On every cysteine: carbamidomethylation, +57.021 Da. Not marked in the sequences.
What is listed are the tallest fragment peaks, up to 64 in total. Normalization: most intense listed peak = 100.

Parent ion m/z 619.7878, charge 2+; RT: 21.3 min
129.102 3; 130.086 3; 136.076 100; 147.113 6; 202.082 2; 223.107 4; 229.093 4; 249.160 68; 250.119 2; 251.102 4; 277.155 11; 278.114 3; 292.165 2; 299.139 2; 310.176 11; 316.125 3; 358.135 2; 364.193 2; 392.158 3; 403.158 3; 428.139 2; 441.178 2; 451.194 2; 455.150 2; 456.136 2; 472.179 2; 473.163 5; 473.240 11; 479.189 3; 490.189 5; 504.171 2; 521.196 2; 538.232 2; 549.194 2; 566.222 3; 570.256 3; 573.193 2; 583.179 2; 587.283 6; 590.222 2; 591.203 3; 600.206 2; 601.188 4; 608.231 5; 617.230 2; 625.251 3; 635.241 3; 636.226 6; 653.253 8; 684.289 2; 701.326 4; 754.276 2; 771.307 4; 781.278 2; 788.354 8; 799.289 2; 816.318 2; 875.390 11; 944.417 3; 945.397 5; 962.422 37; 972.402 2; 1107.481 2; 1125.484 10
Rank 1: IYSSSNNYYK (confidence 0.99)
Modifications: none; Formula: C56H79N13O19; Precursor error: -0.4 ppm; Observed mass: 1237.561 Da; Residues the ladder does not order: none
Fragment assignments: {"imm(Y)": 136.076, "a2": 249.160, "y8": 962.422, "y3": 473.240, "b2": 277.155, "y2": 310.176, "y7": 875.390, "y9": 1125.484, "y6": 788.354, "y4": 587.283, "y1": 147.113, "y8-NH3": 945.397, "y5": 701.326, "YS-CO internal": 223.107, "YS internal": 251.102, "NN internal": 229.093, "SNN internal": 316.125, "NNY internal": 392.158, "y1-H2O": 129.102, "SNNY internal": 479.189, "y4-NH3": 570.256, "y8-H2O": 944.417, "NY internal": 278.114, "SSNN internal": 403.158, "y1-NH3": 130.086, "y9-H2O": 1107.481, "SN internal": 202.082, "NY-CO internal": 250.119, "NYY internal": 441.178, "y2-H2O": 292.165}

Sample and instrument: Sample details: run type: standard. Spectra were acquired by HCD fragmentation. Origin: chemical peptide synthesis.